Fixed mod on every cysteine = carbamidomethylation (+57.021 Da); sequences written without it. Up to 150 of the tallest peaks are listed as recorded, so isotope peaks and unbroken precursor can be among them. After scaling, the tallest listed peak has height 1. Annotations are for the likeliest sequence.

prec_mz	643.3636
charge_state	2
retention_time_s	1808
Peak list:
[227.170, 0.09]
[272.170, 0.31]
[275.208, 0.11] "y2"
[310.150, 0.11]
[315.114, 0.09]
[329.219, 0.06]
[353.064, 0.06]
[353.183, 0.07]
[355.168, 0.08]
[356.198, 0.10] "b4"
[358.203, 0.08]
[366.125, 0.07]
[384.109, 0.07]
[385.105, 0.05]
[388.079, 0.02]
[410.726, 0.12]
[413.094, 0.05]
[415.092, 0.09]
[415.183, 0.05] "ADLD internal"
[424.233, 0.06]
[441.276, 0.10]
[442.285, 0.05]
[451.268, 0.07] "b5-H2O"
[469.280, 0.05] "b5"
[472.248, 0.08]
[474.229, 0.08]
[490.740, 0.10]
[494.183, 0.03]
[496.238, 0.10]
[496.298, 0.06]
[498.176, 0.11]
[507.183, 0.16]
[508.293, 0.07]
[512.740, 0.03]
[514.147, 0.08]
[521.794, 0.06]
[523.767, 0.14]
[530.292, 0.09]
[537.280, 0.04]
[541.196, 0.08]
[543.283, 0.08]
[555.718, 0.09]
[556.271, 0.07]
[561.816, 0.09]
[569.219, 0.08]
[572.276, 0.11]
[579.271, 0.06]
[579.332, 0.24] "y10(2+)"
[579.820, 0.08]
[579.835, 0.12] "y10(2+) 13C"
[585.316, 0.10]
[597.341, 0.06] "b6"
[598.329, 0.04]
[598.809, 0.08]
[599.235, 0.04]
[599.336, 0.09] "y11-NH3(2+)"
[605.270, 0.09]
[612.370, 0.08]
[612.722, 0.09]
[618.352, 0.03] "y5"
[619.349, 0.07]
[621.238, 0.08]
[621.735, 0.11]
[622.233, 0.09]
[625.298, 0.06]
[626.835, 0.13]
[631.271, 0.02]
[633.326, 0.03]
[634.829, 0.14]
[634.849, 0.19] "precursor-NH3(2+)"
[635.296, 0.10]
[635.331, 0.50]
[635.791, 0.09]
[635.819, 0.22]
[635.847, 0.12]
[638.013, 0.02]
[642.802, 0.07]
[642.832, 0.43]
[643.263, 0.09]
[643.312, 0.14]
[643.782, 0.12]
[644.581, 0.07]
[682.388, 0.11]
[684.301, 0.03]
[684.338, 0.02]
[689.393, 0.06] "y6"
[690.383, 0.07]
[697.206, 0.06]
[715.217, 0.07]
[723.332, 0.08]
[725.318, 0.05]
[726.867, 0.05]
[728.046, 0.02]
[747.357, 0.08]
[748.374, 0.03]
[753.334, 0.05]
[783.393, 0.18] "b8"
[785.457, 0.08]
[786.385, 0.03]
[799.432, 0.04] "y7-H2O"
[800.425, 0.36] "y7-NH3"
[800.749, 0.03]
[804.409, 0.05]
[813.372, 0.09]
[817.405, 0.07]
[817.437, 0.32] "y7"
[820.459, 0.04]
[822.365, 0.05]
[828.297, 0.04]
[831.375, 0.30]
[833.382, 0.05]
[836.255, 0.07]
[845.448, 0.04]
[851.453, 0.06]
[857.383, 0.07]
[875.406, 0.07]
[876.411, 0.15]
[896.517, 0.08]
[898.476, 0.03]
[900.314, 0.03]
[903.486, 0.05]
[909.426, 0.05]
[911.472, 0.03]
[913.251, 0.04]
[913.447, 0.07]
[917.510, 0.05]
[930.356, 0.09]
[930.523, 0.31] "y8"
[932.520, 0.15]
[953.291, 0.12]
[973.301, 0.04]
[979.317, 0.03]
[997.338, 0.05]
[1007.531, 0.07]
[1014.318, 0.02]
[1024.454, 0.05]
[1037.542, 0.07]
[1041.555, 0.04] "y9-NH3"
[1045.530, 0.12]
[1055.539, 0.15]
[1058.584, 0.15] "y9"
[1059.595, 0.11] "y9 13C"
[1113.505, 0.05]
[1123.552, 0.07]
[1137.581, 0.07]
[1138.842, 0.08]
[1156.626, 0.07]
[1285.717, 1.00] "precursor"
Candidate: AGVQLQADLDKK
Confidence: 0.99
Mods: none
Monoisotopic mass: 1284.7038 Da
Mass error: +6.9 ppm
Explained intensity: 26%
Backbone bonds with an ion: 8 of 11
Protein match: DUF4407 domain-containing protein (Fjoh_1369, A5FK71)
Protein's organism: Flavobacterium johnsoniae
Measured neutral mass: 1284.713 Da
Residues whose order the peaks leave open: A1-G2, L9-D10
Probable second peptide in the scan: QLEAYHDAIVK (2+, m/z 643.84): y6 682.388, y7 845.448, b7 857.383, y9 1045.530

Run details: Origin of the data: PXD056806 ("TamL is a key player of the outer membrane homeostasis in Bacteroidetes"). The specimen is from Flavobacterium johnsoniae. Recorded for this sample: medium: CYE medium. The peptides result from digestion with trypsin. Instrument used: timsTOF Pro.